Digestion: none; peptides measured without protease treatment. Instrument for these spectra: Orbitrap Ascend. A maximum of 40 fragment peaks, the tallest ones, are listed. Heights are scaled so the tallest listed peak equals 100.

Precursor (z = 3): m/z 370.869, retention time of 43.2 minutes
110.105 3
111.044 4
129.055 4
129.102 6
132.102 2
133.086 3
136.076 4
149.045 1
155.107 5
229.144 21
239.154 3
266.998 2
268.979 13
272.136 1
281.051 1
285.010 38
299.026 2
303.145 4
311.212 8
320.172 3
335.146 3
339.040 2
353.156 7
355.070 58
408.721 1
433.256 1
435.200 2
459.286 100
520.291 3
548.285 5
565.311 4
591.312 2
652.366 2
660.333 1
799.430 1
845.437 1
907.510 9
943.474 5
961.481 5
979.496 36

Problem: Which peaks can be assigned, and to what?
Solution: 132.10 y1, 136.08 imm. Y, 303.15 b2-NH3, 320.17 b2, 433.26 b3, 520.29 b4, 591.31 y5, 660.33 y6-H2O, 961.48 b8-H2O, 979.50 b8

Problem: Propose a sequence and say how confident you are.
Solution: YRLSTRSDL, very strong

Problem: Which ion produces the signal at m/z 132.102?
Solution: At m/z 132.102 the ion is y1, which denotes the last residue (L), charge 1+.